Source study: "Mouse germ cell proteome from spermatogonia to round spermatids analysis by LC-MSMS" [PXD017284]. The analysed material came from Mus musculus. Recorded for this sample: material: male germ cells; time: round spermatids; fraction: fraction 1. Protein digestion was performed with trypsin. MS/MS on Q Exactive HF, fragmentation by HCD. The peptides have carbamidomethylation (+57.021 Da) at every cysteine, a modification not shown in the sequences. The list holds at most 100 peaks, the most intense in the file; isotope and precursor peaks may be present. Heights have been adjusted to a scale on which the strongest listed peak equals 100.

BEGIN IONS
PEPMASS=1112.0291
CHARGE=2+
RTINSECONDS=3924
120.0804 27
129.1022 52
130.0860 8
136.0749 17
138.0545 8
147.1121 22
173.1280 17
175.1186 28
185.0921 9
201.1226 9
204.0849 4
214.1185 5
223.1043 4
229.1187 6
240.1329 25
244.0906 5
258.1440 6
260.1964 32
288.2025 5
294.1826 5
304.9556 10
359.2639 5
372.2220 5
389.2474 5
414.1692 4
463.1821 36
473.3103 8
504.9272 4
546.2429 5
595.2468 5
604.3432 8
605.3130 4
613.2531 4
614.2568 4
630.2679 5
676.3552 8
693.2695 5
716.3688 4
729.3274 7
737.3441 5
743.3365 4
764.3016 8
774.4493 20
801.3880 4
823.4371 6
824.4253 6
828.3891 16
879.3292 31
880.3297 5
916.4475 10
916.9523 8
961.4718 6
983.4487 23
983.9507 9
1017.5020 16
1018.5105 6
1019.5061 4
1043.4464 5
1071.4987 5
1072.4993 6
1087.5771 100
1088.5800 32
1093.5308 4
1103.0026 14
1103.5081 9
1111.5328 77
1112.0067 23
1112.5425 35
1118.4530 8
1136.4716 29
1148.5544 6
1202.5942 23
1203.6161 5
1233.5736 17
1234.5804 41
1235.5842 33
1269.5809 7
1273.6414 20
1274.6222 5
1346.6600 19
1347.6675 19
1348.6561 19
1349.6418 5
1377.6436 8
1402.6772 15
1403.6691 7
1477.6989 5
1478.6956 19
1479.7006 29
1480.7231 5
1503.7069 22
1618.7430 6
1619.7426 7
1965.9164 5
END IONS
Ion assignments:
129.1022 y1-18
130.0860 y1-17
136.0749 imm(Y)
147.1121 y1
185.0921 int(PS)
214.1185 int(NV)
240.1329 b2-18
258.1440 b2
260.1964 y2
359.2639 y3
463.1821 int(PSYD)
473.3103 y4
604.3432 y5
693.2695 int(PSYDTE)
774.4493 y7
983.4487 y18^2+
983.9507 y18^2+ iso1
1087.5771 y10
1088.5800 y10 iso1
1103.0026 prec-18^2+
1103.5081 prec-18^2+ iso1
1118.4530 b10-18
1136.4716 b10
1202.5942 y11
1273.6414 y12
1402.6772 y13
1403.6691 y13 iso1
1503.7069 y14
1618.7430 y15
1619.7426 y15 iso1
1965.9164 y18
Ranked matches:
#1 EKPSYDTEADPSEGLMNVLK [very high, 99%]
PTMs: none; Formula: C95H151N23O36S; Mass error: +1.1 ppm; Share of listed intensity explained: 45%; Protein's organism: Mus musculus